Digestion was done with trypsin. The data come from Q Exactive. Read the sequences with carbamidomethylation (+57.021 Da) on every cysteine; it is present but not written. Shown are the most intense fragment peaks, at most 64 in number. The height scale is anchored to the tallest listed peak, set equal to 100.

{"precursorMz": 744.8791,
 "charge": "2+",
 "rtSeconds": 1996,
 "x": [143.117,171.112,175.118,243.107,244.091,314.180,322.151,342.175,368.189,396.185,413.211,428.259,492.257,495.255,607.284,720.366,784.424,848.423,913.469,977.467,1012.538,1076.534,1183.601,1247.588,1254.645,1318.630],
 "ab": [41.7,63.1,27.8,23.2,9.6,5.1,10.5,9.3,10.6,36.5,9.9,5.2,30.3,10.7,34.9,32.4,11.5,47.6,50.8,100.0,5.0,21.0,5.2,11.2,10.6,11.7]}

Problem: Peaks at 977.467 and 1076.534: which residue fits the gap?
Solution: The gap comes to 99.067. The residue that fits is valine (V), residue mass 99.068.

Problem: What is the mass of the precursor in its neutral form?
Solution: A neutral mass of 1487.744 Da follows from (m/z − 1.00728) × 2.

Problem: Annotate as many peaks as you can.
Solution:
  175.118 y1
  322.151 y2
  492.257 y4
  607.284 y5
  720.366 y6
  848.423 y7
  977.467 y8
  1076.534 y9
  1247.588 y11
  1318.630 y12
  171.112 b2
  413.211 b5
  428.259 y4-64
  784.424 y7-64
  913.469 y8-64
  1012.538 y9-64
  1183.601 y11-64
  396.185 b5-17
  495.255 b6-17
  143.117 a2
  243.107 AGN internal
  342.175 VAGN internal

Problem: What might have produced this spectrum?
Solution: AVAGNVEQLDAVM(+15.99)R (prob. 0.99)

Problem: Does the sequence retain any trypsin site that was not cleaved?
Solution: None present.

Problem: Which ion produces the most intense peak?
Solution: m/z 977.467: y8, the last 8 residues (EQLDAVMR), charge 1+.